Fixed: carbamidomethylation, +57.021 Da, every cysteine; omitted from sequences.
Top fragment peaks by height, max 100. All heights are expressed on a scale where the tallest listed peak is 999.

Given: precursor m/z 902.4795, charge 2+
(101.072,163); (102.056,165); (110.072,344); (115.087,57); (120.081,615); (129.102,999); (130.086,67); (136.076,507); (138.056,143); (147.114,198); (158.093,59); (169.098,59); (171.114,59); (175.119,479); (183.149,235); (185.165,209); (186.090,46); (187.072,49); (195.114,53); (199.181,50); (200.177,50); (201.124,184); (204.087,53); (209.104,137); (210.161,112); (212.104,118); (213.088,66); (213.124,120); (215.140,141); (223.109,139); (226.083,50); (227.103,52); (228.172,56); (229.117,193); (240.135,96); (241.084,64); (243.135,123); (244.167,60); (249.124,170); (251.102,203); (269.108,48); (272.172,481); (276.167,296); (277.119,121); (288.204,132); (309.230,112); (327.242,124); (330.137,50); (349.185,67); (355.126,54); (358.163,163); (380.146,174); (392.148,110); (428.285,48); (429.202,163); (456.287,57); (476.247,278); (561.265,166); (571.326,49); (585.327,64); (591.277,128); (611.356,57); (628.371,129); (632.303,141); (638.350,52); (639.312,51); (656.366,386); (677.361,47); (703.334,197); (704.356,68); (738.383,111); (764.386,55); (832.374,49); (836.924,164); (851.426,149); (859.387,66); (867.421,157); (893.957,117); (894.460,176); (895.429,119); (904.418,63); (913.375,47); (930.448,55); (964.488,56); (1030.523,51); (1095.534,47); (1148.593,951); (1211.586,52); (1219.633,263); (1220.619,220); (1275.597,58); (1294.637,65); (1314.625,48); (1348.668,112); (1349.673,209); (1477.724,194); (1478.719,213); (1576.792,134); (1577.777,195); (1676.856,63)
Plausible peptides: {"KVVEEAPSIFLDAETR": "very high"}
Modifications: none
Calculated mass: 1802.9414 Da
Precursor error: +1.7 ppm
Matched intensity: 39%
Bonds covered: 11 of 15
Protein match: Propionyl-CoA carboxylase alpha chain, mitochondrial (PCCA, P05165)
Observed mass: 1802.944 Da
Order not shown by the fragments: K1-V2, P7-I9, A13-E14
Annotation:
m/z 1148.593: y10
m/z 120.081: imm. F
m/z 175.119: y1
m/z 656.366: b6
m/z 276.167: y2
m/z 476.247: y4
m/z 1219.633: y11
m/z 1478.719: y13 iso1
m/z 1477.724: y13
m/z 894.460: precursor-NH3++ iso1
m/z 102.056: imm. E
m/z 429.202: internal VEEA
m/z 358.163: internal VEE
m/z 851.426: y7
m/z 1576.792: y14
m/z 628.371: a6
m/z 591.277: y5
m/z 327.242: b3
m/z 893.957: precursor-NH3++
m/z 210.161: b2-H2O
m/z 309.230: b3-H2O
m/z 1348.668: y12
m/z 704.356: y6
m/z 585.327: b5
m/z 158.093: y1-NH3
m/z 456.287: b4
m/z 228.172: b2
m/z 638.350: b6-H2O
m/z 200.177: a2
m/z 428.285: a4

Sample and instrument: The sample was obtained from Homo sapiens. Sample details: method: Q Exactive, LC-MS/MS. The technique used to fragment the peptides was HCD.